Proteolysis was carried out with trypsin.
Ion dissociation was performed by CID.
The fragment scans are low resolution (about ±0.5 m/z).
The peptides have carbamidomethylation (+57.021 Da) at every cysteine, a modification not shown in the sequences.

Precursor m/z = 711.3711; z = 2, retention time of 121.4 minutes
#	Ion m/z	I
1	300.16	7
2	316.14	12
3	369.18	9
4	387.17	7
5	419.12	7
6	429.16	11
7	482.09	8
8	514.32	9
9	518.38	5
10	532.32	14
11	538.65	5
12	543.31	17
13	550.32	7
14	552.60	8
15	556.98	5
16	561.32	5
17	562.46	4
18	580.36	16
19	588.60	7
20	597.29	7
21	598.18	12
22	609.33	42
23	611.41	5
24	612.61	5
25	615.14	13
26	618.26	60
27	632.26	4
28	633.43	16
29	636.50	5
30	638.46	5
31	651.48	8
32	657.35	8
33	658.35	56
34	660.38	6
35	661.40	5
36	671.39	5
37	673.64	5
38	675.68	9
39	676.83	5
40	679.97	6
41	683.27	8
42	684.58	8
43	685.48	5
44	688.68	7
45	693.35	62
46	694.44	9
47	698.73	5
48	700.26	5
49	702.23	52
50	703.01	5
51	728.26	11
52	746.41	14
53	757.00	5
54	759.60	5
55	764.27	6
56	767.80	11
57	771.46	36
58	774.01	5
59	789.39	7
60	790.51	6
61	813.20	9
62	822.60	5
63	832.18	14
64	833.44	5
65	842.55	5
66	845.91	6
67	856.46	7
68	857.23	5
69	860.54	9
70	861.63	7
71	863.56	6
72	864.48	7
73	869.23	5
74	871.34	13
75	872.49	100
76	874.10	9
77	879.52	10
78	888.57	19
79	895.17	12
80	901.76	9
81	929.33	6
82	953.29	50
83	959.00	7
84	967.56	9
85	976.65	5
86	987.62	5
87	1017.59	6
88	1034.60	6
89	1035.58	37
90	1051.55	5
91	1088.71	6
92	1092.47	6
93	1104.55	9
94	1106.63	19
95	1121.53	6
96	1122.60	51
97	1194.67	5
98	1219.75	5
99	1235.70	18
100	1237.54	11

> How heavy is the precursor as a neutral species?
The neutral mass is 1420.728 Da, from (m/z − 1.00728) × 2.

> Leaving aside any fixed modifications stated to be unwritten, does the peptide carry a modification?
Yes. Modification(s): a heavy SILAC label on R12.

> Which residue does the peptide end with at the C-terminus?
The residue is arginine (R).

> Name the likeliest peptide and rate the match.
1. SVLSYTLDNIMR(+10.01) - 99%

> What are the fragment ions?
{"b3": 300.16, "y2": 316.14, "b4-18": 369.18, "b4": 387.17, "y3": 429.16, "b5-18": 532.32, "y4": 543.31, "b5": 550.32, "y10-18^2": 609.33, "y10^2": 618.26, "b6-18": 633.43, "b6": 651.48, "y5": 658.35, "precursor-18^2": 702.23, "b7-18": 746.41, "y6": 771.46, "y7": 872.49, "b8": 879.52, "y8-18": 1017.59, "y8": 1035.58, "y9-18": 1104.55, "b10": 1106.63, "y9": 1122.60, "y10": 1235.70, "b11": 1237.54}

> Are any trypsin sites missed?
Missed cleavages: none.

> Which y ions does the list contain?
y2, y3, y4, y5, y6, y7, y8, y9 and y10.

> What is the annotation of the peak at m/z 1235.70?
The peak at m/z 1235.70 is the ion y10, which here means the last 10 residues (LSYTLDNIMR), charge 1+.